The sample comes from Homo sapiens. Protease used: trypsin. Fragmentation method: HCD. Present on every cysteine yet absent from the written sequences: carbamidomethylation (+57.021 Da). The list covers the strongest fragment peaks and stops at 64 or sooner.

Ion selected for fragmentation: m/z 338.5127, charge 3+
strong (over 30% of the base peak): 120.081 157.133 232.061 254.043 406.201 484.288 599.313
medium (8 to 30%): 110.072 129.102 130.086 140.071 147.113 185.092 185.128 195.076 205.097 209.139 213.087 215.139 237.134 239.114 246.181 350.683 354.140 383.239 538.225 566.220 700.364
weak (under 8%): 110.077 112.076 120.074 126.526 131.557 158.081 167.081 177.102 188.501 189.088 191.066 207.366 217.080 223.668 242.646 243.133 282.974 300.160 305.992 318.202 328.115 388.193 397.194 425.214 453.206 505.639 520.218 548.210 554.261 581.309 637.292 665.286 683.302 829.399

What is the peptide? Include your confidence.
ALETN[+0.9840]THVK [near certain]

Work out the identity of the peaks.
mz,ion
110.072,immonium H
129.102,y1-H2O
130.086,y1-NH3
147.113,y1
157.133,a2
185.128,b2
189.088,internal-TN[+0.9840]-CO
209.139,internal-HV-CO
215.139,internal-LE-CO
217.080,internal-TN[+0.9840]
237.134,internal-HV
239.114,internal-TH
242.646,y4(2+)
243.133,internal-LE
246.181,y2
300.160,y5(2+)
350.683,y6(2+)
354.140,internal-N[+0.9840]TH
383.239,y3
406.201,y7-H2O(2+)
425.214,b8-H2O(2+)
453.206,internal-N[+0.9840]THV
484.288,y4
581.309,y5-H2O
599.313,y5
700.364,y6
829.399,y7

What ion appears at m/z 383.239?
That's y3 at m/z 383.239, in other words the last 3 residues (HVK), charge 1+.